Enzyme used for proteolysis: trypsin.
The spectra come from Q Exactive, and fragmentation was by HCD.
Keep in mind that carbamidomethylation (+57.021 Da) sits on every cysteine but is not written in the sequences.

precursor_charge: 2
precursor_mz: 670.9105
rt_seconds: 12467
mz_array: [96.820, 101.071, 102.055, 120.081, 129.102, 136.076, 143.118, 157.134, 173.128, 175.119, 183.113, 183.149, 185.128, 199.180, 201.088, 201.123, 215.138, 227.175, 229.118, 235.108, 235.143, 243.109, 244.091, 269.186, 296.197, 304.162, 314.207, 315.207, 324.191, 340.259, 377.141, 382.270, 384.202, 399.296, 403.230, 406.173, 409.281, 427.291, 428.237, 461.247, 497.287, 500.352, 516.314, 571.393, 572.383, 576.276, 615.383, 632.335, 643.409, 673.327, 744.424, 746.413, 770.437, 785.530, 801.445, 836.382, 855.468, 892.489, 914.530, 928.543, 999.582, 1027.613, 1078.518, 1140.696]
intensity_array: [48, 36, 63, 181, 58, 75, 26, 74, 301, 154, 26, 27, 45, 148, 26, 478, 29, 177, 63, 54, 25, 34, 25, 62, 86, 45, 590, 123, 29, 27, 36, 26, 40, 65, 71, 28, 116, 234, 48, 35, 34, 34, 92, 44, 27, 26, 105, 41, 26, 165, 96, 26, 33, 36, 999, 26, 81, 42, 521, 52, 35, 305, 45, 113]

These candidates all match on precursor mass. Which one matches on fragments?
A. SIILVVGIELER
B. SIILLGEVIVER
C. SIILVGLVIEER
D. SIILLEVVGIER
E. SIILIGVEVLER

Option B. Totals of matched b and y ions: 8 for A, 13 for B, 8 for C, 9 for D and 11 for E.

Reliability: 0.99
Interpreted peaks: 102.055 is E immonium; 173.128 is a2; 175.119 is y1; 183.113 is b2-H2O; 199.180 is internal II-CO; 201.123 is b2; 227.175 is internal II; 229.118 is internal EV; 296.197 is b3-H2O; 304.162 is y2; 314.207 is b3; 340.259 is internal IIL; 399.296 is a4; 403.230 is y3; 409.281 is b4-H2O; 427.291 is b4; 516.314 is y4; 615.383 is y5; 744.424 is y6; 801.445 is y7; 914.530 is y8; 1027.613 is y9; 1140.696 is y10